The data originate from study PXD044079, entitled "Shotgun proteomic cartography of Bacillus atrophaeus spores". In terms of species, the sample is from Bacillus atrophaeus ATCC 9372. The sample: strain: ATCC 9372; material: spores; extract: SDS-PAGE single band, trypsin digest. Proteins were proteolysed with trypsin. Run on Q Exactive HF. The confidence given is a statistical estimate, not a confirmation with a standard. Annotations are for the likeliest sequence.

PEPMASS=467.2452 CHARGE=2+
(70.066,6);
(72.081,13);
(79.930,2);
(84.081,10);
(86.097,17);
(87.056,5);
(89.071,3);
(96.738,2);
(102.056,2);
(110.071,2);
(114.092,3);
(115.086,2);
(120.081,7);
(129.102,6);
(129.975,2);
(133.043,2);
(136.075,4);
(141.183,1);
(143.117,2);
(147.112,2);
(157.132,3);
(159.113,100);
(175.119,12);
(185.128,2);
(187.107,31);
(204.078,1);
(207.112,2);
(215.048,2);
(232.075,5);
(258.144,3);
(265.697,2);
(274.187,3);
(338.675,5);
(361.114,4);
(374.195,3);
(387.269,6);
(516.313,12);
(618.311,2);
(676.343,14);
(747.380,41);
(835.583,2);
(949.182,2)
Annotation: {"72.081": "immonium V", "86.097": "immonium L/I", "102.056": "immonium E", "133.043": "immonium C(cam)", "159.113": "a_2", "175.119": "y_1", "187.107": "b_2", "204.078": "int(AC(+57.02)-CO)", "232.075": "int(AC(+57.02))", "258.144": "b_3", "274.187": "y_2", "338.675": "y_5 2+", "361.114": "int(AC(+57.02)E)", "374.195": "y_6 2+", "387.269": "y_3", "516.313": "y_4", "676.343": "y_5", "747.380": "y_6"}
Proposed peptides:
1) SVAC(+57.02)ELVR (99%)
Elemental formula: C38H68N12O13S
Matched intensity: 78%
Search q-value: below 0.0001
Species: Bacillus atrophaeus
Precursor neutral mass: 932.476 Da
Order not fixed by the main ion series: S1-V2